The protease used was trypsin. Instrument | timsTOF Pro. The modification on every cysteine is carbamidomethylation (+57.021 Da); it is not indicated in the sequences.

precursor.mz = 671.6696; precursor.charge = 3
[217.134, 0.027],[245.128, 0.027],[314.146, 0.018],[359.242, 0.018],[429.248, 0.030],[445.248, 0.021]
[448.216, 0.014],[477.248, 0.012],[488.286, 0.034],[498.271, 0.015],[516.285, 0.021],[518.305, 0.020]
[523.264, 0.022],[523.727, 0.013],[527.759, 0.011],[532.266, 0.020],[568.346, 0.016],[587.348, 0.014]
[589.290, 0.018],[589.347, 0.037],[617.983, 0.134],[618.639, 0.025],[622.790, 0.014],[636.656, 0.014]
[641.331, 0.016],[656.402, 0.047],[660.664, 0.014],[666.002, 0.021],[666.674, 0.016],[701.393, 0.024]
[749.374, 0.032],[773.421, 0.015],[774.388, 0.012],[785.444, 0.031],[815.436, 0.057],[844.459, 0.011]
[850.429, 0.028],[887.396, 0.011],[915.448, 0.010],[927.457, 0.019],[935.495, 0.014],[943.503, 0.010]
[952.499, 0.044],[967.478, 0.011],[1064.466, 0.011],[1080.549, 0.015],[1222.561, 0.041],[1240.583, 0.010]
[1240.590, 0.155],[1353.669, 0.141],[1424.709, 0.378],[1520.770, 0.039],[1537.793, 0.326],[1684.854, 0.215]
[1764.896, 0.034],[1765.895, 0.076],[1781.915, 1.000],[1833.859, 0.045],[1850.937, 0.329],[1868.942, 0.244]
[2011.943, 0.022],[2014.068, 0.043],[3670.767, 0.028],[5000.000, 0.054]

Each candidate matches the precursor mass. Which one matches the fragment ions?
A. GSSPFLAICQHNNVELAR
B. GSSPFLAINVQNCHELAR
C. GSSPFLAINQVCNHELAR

A, that is, GSSPFLAICQHNNVELAR. The b and y ions that match come to 16 for A, 11 for B and 11 for C.

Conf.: very strong
Marked peaks: int. PF-CO 217.134 | int. PF 245.128 | y3+ 359.242 | int. PFLA 429.248 | int. SPFL 445.248 | y4+ 488.286 | y9-NH3++ 532.266 | y5+ 587.348 | b6+ 589.290 | precursor-NH3+++ 666.002 | y6+ 701.393 | b8+ 773.421 | y7+ 815.436 | b9-H2O+ 915.448 | y8+ 952.499 | y9+ 1080.549 | y10-H2O+ 1222.561 | y10+ 1240.583 | y11+ 1353.669 | y12+ 1424.709 | y13-NH3+ 1520.770 | y13+ 1537.793 | y14+ 1684.854 | y15-NH3+ 1764.896 | y15+ 1781.915 | y16-H2O+ 1850.937 | y16+ 1868.942